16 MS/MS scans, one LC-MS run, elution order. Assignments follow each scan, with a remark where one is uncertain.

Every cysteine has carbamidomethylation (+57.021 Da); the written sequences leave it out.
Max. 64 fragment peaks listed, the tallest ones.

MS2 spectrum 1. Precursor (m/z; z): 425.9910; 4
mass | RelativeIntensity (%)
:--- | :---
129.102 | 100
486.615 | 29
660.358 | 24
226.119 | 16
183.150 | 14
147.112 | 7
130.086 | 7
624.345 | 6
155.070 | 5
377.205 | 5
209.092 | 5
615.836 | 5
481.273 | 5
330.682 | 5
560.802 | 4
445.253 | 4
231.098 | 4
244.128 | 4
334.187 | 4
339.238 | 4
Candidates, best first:
- DKPIKTETKPSVTEK, probable, 90%
Theoretical neutral mass: 1699.9356 Da
Bonds covered: 6 of 14
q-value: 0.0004
Residues the ladder does not order: D1-K2, P3-I4, K5-E7, T8-K9, P10-V12, T13-E14
Explained peaks:
| m/z | ion |
|---|---|
| 129.102 | y1-18 |
| 130.086 | y1-17 |
| 147.112 | y1 |
| 226.119 | b2-18 |
| 231.098 | int TE |
| 244.128 | b2 |
| 330.682 | y6(2+) |
| 339.238 | int KPI |
| 377.205 | y3 |
| 445.253 | y8(2+) |
| 486.615 | y13(3+) |
| 615.836 | y11-17(2+) |
| 624.345 | y11(2+) |
| 660.358 | y6 |

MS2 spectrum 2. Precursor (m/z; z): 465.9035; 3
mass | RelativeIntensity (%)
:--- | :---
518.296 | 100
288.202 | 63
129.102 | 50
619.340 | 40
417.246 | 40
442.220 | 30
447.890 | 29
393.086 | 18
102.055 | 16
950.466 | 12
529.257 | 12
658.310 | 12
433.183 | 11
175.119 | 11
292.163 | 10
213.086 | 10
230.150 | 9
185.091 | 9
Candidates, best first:
- ESTKTETTTEIR, confident, 99%
Theoretical neutral mass: 1394.6889 Da
Bonds covered: 6 of 11
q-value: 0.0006
Residues the ladder does not order: E1-K4, T5-T7
Explained peaks:
| m/z | ion |
|---|---|
| 102.055 | a1 |
| 175.119 | y1 |
| 230.150 | int TK |
| 288.202 | y2 |
| 417.246 | y3 |
| 518.296 | y4 |
| 529.257 | b5-18 |
| 619.340 | y5 |
| 658.310 | b6-18 |
| 950.466 | y8 |

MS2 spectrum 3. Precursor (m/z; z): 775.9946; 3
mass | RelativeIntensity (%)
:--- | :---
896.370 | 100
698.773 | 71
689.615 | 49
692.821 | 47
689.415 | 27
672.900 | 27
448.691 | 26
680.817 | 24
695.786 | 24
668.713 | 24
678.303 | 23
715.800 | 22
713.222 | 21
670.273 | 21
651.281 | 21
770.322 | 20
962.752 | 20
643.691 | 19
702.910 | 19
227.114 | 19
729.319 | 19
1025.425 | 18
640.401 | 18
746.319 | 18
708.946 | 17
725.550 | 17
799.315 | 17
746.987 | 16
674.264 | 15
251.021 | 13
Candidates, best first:
- TEFSEENM[+15.9949]LFWM[+15.9949]ACEELK, possible, 60%
Explained peaks:
| m/z | ion |
|---|---|
| 448.691 | y7(2+) |
| 678.303 | y5 |
| 770.322 | p-17(3+) |
| 896.370 | y7 |

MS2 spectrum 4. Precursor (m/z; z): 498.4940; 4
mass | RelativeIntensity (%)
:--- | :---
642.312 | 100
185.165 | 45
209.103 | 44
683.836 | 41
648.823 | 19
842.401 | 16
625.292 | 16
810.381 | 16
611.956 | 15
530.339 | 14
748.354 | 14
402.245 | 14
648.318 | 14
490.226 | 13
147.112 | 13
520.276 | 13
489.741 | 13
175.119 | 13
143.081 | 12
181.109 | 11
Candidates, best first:
- HAVSTEAEDRSYDKLNR, confident, 99%
Theoretical neutral mass: 1989.9504 Da
Bonds covered: 8 of 16
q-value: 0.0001
Residues the ladder does not order: H1-A2, S4-T5, E8-D13, L15-N16
Explained peaks:
| m/z | ion |
|---|---|
| 175.119 | y1 |
| 181.109 | a2 |
| 209.103 | b2 |
| 402.245 | y3 |
| 520.276 | int YDKL |
| 530.339 | y4 |
| 625.292 | b6 |
| 648.318 | y10(2+) |
| 648.823 | y10(2+) M+1 |
| 683.836 | y11(2+) |
| 748.354 | y12(2+) |
| 842.401 | y14(2+) |

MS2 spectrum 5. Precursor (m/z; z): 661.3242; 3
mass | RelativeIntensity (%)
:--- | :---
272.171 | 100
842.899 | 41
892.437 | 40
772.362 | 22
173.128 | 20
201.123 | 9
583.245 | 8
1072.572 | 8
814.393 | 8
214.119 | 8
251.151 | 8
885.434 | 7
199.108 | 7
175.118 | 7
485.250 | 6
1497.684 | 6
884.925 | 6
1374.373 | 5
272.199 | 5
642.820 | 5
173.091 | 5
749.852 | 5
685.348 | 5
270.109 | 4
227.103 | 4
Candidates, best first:
- VNPESSGKTNPVSSGPGDPR, possible, 60%
Explained peaks:
| m/z | ion |
|---|---|
| 175.118 | y1 |
| 199.108 | int PE-28 |
| 214.119 | b2 |
| 227.103 | int PE |
| 270.109 | int PGD |
| 272.171 | y2 |
| 772.362 | y8 |
| 884.925 | y18(2+) |
| 885.434 | y18(2+) M+1 |

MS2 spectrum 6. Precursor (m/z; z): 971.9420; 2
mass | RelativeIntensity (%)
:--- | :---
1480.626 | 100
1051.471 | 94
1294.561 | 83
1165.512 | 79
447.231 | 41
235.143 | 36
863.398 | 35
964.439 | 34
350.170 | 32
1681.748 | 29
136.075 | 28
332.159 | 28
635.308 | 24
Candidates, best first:
- VYSLGEENSTNNSTGQSR, confident, 99%
Theoretical neutral mass: 1941.8664 Da
Bonds covered: 10 of 17
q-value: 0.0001
Residues the ladder does not order: V1-S3, G5-E6, S13-T14, G15-Q16, S17-R18
Explained peaks:
| m/z | ion |
|---|---|
| 136.075 | immonium Y |
| 235.143 | a2 |
| 332.159 | b3-18 |
| 350.170 | b3 |
| 447.231 | y4 |
| 635.308 | y6 |
| 863.398 | y8 |
| 964.439 | y9 |
| 1051.471 | y10 |
| 1165.512 | y11 |
| 1294.561 | y12 |
| 1480.626 | y14 |
| 1681.748 | b16 |

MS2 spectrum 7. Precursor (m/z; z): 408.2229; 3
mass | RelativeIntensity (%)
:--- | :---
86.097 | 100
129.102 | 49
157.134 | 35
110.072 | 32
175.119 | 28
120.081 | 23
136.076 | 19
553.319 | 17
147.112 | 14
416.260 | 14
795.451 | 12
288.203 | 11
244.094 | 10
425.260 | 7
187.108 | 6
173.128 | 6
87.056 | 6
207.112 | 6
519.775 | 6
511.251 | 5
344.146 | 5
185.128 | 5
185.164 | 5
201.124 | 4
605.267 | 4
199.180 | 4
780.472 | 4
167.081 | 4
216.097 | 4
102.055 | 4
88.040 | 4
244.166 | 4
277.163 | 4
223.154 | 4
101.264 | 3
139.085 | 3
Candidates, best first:
- ALNEELHLQR, confident, 99%
Theoretical neutral mass: 1221.6466 Da
Bonds covered: 5 of 9
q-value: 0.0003
Residues the ladder does not order: A1-L2, N3-E4, E5-L6, L8-Q9
Explained peaks:
| m/z | ion |
|---|---|
| 86.097 | immonium L/I |
| 87.056 | immonium N |
| 102.055 | immonium E |
| 110.072 | immonium H |
| 157.134 | a2 |
| 175.119 | y1 |
| 185.128 | b2 |
| 216.097 | int NE-28 |
| 244.094 | int NE |
| 277.163 | y4(2+) |
| 416.260 | y3 |
| 511.251 | y8-17(2+) |
| 519.775 | y8(2+) |
| 553.319 | y4 |
| 795.451 | y6 |

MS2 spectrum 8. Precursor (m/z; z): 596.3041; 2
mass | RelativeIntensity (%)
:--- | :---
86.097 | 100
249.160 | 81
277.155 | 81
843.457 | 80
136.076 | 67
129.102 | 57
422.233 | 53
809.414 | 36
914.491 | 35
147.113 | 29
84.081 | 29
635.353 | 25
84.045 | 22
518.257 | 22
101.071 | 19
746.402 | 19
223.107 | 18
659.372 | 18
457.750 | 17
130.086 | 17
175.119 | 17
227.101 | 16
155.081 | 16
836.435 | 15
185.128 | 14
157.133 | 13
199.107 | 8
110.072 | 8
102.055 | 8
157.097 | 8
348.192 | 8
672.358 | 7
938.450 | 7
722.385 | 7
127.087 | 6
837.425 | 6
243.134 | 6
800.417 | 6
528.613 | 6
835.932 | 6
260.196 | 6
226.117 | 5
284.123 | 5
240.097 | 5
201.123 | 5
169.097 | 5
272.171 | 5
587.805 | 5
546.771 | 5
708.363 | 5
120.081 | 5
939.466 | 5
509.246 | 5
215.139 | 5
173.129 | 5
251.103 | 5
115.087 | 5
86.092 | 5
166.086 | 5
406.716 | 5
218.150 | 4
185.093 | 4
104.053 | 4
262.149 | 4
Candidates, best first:
- VGPESSPYLSR, confident, 99%
Theoretical neutral mass: 1190.5932 Da
Bonds covered: 8 of 10
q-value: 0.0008
Residues the ladder does not order: P7-L9
Explained peaks:
| m/z | ion |
|---|---|
| 84.045 | immonium E-18 |
| 86.097 | immonium L/I |
| 102.055 | immonium E |
| 129.102 | a2 |
| 136.076 | immonium Y |
| 157.097 | b2 |
| 175.119 | y1 |
| 262.149 | y2 |
| 284.123 | int GPE |
| 509.246 | y9-18(2+) |
| 518.257 | y9(2+) |
| 546.771 | y10(2+) |
| 635.353 | y5 |
| 722.385 | y6 |
| 809.414 | y7 |
| 938.450 | y8 |
Probable second peptide in the scan: YLAPSGPSGTLK (2+, m/z 595.83): y1 147.113, y2 260.196, b2 277.155, b3 348.192, y7 659.372, y8 746.402, y9 843.457, y10 914.491

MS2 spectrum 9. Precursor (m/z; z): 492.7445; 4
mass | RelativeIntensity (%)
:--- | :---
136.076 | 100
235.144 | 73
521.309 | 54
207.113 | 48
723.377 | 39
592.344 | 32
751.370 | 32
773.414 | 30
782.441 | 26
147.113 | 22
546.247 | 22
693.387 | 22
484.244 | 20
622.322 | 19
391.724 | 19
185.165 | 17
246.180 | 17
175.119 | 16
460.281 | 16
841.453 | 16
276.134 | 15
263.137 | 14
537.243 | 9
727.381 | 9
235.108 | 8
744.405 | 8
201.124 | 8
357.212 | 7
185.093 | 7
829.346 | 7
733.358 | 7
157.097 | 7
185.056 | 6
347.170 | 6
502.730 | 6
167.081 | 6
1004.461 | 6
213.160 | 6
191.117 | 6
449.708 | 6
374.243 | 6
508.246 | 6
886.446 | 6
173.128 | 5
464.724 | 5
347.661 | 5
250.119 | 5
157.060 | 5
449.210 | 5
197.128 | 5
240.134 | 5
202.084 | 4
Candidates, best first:
- YVHKDETMSPSTAFQVK, confident, 99%
Theoretical neutral mass: 1966.9459 Da
Bonds covered: 9 of 16
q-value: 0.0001
Residues the ladder does not order: Y1-V2, H3-M8, P10-S11
Explained peaks:
| m/z | ion |
|---|---|
| 136.076 | immonium Y |
| 147.113 | y1 |
| 157.097 | int SP-28 |
| 167.081 | int SP-18 |
| 185.093 | int SP |
| 235.144 | a2 |
| 246.180 | y2 |
| 263.137 | b2 |
| 276.134 | int FQ |
| 347.170 | int AFQ |
| 357.212 | y3-17 |
| 374.243 | y3 |
| 502.730 | b8(2+) |
| 521.309 | y4 |
| 537.243 | b9-18(2+) |
| 546.247 | b9(2+) |
| 592.344 | y5 |
| 693.387 | y6 |
| 1004.461 | b8 |

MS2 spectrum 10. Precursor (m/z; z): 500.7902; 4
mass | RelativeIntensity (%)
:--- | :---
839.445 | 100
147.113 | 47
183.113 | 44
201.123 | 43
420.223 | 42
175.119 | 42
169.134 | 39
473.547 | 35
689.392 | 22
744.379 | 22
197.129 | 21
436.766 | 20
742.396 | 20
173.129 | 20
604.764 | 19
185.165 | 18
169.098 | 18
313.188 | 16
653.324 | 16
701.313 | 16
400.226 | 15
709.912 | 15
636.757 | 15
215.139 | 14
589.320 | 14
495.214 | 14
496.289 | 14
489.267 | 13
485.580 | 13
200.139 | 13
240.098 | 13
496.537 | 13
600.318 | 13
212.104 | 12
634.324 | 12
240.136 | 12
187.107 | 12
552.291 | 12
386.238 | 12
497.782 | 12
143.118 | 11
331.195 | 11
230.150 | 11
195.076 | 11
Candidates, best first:
- QEPVKPAVLAKPPVCPAAK, probable, 90%
Theoretical neutral mass: 1999.1289 Da
Bonds covered: 5 of 18
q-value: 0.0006
Residues the ladder does not order: Q1-K5, P6-K11, P13-C15, P16-A18
Explained peaks:
| m/z | ion |
|---|---|
| 147.113 | y1 |
| 200.139 | y2-18 |
| 201.123 | y2-17 |
| 240.098 | b2-18 |
| 240.136 | int PAA |
| 386.238 | y4 |
| 420.223 | y8(2+) |
| 496.289 | p-18(4+) |
| 496.537 | p-17(4+) |
| 709.912 | y14(2+) |
| 742.396 | y7 |
| 839.445 | y8 |

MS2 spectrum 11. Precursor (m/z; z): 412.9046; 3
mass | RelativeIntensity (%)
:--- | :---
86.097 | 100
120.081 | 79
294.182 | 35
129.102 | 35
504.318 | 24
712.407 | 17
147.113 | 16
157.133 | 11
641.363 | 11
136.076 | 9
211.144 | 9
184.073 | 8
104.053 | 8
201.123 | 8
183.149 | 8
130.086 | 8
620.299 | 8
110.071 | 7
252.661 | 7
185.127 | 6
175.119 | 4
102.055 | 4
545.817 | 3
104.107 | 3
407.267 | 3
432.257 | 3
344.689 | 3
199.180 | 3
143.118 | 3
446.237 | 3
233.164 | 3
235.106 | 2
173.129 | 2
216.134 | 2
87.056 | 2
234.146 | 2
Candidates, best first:
- FSKEQLPIFK, confident, 99%
Theoretical neutral mass: 1235.6914 Da
Bonds covered: 6 of 9
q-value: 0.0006
Residues the ladder does not order: F1-S2, K3-Q5
Explained peaks:
| m/z | ion |
|---|---|
| 86.097 | immonium L/I |
| 102.055 | immonium E |
| 120.081 | immonium F |
| 129.102 | y1-18 |
| 130.086 | y1-17 |
| 147.113 | y1 |
| 183.149 | int LP-28 |
| 211.144 | int LP |
| 216.134 | int SK |
| 235.106 | b2 |
| 252.661 | y4(2+) |
| 294.182 | y2 |
| 407.267 | y3 |
| 504.318 | y4 |
| 620.299 | b5 |

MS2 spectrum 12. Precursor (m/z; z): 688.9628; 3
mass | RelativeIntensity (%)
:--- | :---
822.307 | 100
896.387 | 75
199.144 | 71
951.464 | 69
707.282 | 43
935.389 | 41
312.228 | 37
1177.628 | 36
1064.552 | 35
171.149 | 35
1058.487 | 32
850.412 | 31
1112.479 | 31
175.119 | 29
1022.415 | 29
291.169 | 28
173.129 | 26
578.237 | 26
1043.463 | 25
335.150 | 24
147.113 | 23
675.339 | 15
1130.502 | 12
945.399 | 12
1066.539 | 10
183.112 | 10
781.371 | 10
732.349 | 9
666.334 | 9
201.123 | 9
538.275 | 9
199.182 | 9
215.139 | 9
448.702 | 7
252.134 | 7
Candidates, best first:
- FRYAQDDFSLDENECR, confident, 99%
Theoretical neutral mass: 2063.8643 Da
Bonds covered: 11 of 15
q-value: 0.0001
Residues the ladder does not order: F1-A4, N13-E14
Explained peaks:
| m/z | ion |
|---|---|
| 173.129 | int SL-28 |
| 175.119 | y1 |
| 183.112 | int SL-18 |
| 201.123 | int SL |
| 335.150 | y2 |
| 448.702 | b7(2+) |
| 538.275 | b4 |
| 578.237 | y4 |
| 666.334 | b5 |
| 707.282 | y5 |
| 781.371 | b6 |
| 822.307 | y6 |
| 896.387 | b7 |
| 935.389 | y7 |
| 1022.415 | y8 |
| 1043.463 | b8 |
| 1112.479 | b9-18 |
| 1130.502 | b9 |

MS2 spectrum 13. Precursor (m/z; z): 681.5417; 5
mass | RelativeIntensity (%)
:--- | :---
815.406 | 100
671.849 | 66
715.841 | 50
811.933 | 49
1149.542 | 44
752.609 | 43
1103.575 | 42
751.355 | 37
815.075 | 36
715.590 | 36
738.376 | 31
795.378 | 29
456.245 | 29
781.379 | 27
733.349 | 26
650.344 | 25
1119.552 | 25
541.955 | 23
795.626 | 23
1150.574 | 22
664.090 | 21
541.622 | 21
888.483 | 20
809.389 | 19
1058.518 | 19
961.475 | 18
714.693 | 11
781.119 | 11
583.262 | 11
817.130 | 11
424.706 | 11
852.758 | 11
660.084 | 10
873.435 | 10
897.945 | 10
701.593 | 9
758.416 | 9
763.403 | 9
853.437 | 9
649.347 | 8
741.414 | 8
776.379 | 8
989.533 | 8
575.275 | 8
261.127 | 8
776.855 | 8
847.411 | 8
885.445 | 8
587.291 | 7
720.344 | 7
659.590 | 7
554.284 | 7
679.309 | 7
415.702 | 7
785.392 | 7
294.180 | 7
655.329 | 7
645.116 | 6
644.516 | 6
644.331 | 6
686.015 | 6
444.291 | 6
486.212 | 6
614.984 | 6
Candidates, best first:
- APHWTSAPLTEASAHSHPPEIKDQGGAGEGLVR, probable, 90%
Theoretical neutral mass: 3402.6705 Da
Bonds covered: 12 of 32
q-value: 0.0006
Residues the ladder does not order: A1-A7, S13-H17, P19-E20, I21-K22, D23-G25, G26-E29, G30-R33
Explained peaks:
| m/z | ion |
|---|---|
| 415.702 | b8-18(2+) |
| 424.706 | b8(2+) |
| 444.291 | y4 |
| 541.622 | y16(3+) |
| 541.955 | y16(3+) M+1 |
| 575.275 | b5-18 |
| 587.291 | b11-18(2+) |
| 650.344 | y13(2+) |
| 714.693 | y21(3+) |
| 733.349 | b7-18 |
| 738.376 | y22(3+) |
| 751.355 | b7 |
| 758.416 | y8 |
| 763.403 | y15(2+) |
| 781.379 | y23(3+) |
| 811.933 | y16(2+) |
| 815.075 | y24(3+) |
| 815.406 | y24(3+) M+1 |
| 852.758 | y25(3+) |
| 961.475 | b9 |
| 1058.518 | y11 |

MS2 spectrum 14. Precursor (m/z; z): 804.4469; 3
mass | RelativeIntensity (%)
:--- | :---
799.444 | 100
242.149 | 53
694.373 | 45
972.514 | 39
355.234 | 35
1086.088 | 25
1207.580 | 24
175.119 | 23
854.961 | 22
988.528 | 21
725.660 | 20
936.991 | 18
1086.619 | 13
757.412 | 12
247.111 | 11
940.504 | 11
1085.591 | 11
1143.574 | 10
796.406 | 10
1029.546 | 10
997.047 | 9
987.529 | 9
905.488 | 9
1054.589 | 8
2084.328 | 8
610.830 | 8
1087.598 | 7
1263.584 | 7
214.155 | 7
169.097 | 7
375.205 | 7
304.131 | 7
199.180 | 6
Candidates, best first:
- IQLIAM[+15.9949]QPIPAPPVQRPSPADR, probable, 90%
Theoretical neutral mass: 2410.3155 Da
Bonds covered: 7 of 21
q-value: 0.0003
Residues the ladder does not order: I1-Q2, M6-Q7, P8-I9, P10-D21
Explained peaks:
| m/z | ion |
|---|---|
| 169.097 | int PA |
| 175.119 | y1 |
| 214.155 | a2 |
| 242.149 | b2 |
| 355.234 | b3 |
| 694.373 | y13(2+) |
| 799.444 | y15(2+) |
| 854.961 | y16-17(2+) |
| 936.991 | y17(2+) |
| 940.504 | y18-64(2+) |
| 972.514 | y18(2+) |
| 1085.591 | y20(2+) |
| 1086.088 | y20(2+) M+1 |

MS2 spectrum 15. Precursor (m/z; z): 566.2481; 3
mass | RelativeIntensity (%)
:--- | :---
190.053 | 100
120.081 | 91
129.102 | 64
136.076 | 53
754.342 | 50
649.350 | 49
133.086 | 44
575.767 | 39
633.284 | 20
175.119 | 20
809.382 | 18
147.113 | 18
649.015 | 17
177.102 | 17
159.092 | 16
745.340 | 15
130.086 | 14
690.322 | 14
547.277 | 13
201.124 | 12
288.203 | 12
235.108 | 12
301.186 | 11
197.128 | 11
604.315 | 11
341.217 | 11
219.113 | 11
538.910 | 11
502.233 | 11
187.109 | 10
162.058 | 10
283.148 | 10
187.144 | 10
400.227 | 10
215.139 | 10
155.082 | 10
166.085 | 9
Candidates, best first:
- [+42.0106]-M[+15.9949]ELDFGHFDERDK, confident, 99%
Theoretical neutral mass: 1695.7199 Da
Bonds covered: 7 of 12
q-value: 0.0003
Residues the ladder does not order: E2-L3, G6-H7, F8-D9, E10-D12
Explained peaks:
| m/z | ion |
|---|---|
| 120.081 | immonium F |
| 129.102 | y1-18 |
| 130.086 | y1-17 |
| 147.113 | y1 |
| 162.058 | a1 |
| 190.053 | b1 |
| 400.227 | y3-18 |
| 502.233 | y8(2+) |
| 547.277 | y4 |
| 575.767 | y9(2+) |
| 633.284 | y10(2+) |
| 745.340 | y12-18(2+) |
| 754.342 | y12(2+) |
| 809.382 | y6 |

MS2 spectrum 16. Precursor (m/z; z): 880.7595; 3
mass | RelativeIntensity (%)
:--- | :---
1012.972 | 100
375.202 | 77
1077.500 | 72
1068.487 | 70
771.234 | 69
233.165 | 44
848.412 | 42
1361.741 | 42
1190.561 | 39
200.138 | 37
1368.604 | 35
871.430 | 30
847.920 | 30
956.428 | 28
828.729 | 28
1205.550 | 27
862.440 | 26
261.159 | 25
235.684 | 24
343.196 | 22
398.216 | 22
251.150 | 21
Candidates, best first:
- IFNIQLEDEGIYECEAENIRGK, possible, 45%
- IFNIQLEDEGLYECEAENIRGK, possible, 45%
Explained peaks (best match):
| m/z | ion |
|---|---|
| 233.165 | a2 |
| 261.159 | b2 |
| 375.202 | b3 |
| 956.428 | y16(2+) |
| 1012.972 | y17(2+) |
| 1068.487 | y18-17(2+) |
| 1190.561 | y20(2+) |
| 1205.550 | y10 |
| 1368.604 | y11 |

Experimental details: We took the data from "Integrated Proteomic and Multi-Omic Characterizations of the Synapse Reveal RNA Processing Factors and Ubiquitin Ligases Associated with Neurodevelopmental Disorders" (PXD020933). Organisms in this study: Homo sapiens and Mus musculus. The sample: material: fetal cortex; time: third trimester; extract: postsynaptic density fraction. For digestion, trypsin was used. Measured on Q Exactive (HCD).